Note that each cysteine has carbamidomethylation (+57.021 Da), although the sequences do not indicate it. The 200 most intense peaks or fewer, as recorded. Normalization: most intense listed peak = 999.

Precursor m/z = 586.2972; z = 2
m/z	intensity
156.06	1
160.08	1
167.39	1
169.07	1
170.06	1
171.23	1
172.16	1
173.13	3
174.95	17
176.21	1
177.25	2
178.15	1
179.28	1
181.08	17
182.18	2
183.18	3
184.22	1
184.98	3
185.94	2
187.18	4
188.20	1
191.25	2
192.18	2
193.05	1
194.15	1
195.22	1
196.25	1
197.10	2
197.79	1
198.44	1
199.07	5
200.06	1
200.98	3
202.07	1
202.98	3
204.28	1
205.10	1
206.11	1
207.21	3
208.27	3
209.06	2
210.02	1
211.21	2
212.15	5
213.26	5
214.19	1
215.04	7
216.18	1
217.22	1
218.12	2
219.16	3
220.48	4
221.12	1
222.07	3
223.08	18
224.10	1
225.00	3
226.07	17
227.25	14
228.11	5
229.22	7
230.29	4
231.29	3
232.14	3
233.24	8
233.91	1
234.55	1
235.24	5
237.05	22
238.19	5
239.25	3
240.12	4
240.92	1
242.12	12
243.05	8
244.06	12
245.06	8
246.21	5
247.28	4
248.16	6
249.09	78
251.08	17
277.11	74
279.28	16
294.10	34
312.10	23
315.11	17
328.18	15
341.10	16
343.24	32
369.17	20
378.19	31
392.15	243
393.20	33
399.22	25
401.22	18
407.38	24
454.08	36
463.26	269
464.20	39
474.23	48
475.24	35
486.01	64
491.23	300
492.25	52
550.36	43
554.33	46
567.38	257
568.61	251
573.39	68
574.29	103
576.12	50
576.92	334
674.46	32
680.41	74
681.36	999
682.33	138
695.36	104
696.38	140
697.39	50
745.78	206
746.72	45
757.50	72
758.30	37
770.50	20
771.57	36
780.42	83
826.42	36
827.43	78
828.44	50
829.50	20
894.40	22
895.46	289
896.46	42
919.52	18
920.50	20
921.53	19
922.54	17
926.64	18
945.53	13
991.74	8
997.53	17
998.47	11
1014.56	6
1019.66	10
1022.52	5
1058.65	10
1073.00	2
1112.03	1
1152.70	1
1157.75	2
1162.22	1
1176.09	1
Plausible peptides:
1. LYDVPANSMR[+6.0201] 0.99
Mods: a heavy SILAC label on R10
From protein: Mitotic checkpoint protein BUB3 (BUB3, O43684)
Residues: 41-50
Measured neutral mass: 1170.580 Da
What each peak is: 249.09: a2; 277.11: b2; 294.10: y2-H2O; 312.10: y2; 392.15: b3; 393.20: b3 iso1; 399.22: y3; 463.26: a4; 474.23: b4-NH3; 491.23: b4; 492.25: b4 iso1; 576.92: precursor-H2O(2+); 681.36: y6; 682.33: y6 iso1; 780.42: y7; 895.46: y8; 896.46: y8 iso1

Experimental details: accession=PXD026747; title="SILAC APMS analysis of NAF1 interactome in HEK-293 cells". Organism(s): Homo sapiens. Digestion: trypsin. Run on LTQ Orbitrap Elite. Fragment m/z values are accurate only to about 0.5.